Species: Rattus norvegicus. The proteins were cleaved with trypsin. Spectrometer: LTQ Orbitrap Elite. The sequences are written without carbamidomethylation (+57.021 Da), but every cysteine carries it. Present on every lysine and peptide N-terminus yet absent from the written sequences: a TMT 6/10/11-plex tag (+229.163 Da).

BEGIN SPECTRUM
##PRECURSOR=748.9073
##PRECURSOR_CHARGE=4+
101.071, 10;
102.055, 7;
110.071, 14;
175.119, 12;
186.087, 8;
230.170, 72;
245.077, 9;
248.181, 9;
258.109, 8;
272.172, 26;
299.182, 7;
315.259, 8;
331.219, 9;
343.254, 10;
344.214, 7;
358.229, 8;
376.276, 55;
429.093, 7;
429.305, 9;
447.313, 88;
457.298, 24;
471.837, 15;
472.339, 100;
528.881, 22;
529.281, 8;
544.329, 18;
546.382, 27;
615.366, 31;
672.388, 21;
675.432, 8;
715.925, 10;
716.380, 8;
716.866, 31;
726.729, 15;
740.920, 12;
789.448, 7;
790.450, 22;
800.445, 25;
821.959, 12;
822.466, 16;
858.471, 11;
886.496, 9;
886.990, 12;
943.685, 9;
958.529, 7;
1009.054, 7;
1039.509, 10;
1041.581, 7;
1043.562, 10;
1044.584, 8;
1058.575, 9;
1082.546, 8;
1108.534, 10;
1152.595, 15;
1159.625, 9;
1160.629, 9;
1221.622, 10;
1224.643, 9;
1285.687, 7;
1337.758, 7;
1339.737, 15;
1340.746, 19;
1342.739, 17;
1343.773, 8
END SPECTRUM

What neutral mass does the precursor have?
Applying (m/z − 1.00728) × 4 yields 2991.600 Da.

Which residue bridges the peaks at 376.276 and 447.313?
The residue matching the gap of 71.037 is alanine (A), residue mass 71.037.

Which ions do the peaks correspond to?
Q immonium 101.071
E immonium 102.055
tag ion 230.170
b2 358.229
y1 376.276
a3 429.305
y2 447.313
b3 457.298
b4 544.329
y3 546.382
b5 615.366
b6 672.388
y4 675.432
y5 790.450
b7 800.445
b12++ 821.959
b12++ iso1 822.466
y17-NH3++ 1152.595

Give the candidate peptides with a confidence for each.
GAVSAGQQELDKESGTSVDEVAK 99%

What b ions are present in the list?
b2, b3, b4, b5, b6, b7 and b12.

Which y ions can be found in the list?
y1, y2, y3, y4 and y5.